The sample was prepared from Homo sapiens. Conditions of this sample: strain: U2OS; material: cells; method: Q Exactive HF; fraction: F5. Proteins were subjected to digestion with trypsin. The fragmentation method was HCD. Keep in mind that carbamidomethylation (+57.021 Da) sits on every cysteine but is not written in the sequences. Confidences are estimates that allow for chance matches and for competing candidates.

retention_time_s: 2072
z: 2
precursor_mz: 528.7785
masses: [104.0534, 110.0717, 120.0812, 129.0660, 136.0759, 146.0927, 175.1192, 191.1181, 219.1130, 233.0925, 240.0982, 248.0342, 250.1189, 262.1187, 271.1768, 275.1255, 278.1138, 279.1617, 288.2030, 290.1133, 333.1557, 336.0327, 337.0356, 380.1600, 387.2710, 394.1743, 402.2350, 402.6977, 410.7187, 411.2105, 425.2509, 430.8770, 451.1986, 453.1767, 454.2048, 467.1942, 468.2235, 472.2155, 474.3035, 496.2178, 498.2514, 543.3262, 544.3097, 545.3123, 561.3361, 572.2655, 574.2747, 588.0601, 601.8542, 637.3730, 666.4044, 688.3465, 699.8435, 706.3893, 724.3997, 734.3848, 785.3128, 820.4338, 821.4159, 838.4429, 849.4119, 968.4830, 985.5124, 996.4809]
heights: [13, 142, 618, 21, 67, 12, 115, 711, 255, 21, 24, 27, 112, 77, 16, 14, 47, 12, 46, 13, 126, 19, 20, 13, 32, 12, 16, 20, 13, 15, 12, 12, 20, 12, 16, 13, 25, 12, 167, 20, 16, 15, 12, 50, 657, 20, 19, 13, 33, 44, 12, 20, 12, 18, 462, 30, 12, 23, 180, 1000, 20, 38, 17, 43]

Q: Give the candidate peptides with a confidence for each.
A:
#1 AFNYSSVLR [firm, 99%]

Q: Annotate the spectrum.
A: 175.1192 is y1 | 288.2030 is y2 | 387.2710 is y3 | 474.3035 is y4 | 561.3361 is y5 | 724.3997 is y6 | 838.4429 is y7 | 985.5124 is y8 | 219.1130 is b2 | 333.1557 is b3 | 496.2178 is b4 | 271.1768 is y2-NH3 | 543.3262 is y5-H2O | 544.3097 is y5-NH3 | 706.3893 is y6-H2O | 820.4338 is y7-H2O | 821.4159 is y7-NH3 | 410.7187 is y7-H2O++ | 411.2105 is y7-NH3++ | 968.4830 is y8-NH3 | 191.1181 is a2 | 468.2235 is a4 | 250.1189 is NY-CO internal | 262.1187 is FN internal | 278.1138 is NY internal | 120.0812 is F immonium | 136.0759 is Y immonium

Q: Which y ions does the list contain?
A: y1, y2, y3, y4, y5, y6, y7 and y8.

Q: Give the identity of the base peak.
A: Assignment for m/z 838.4429: y7, i.e. the last 7 residues (NYSSVLR), charge 1+.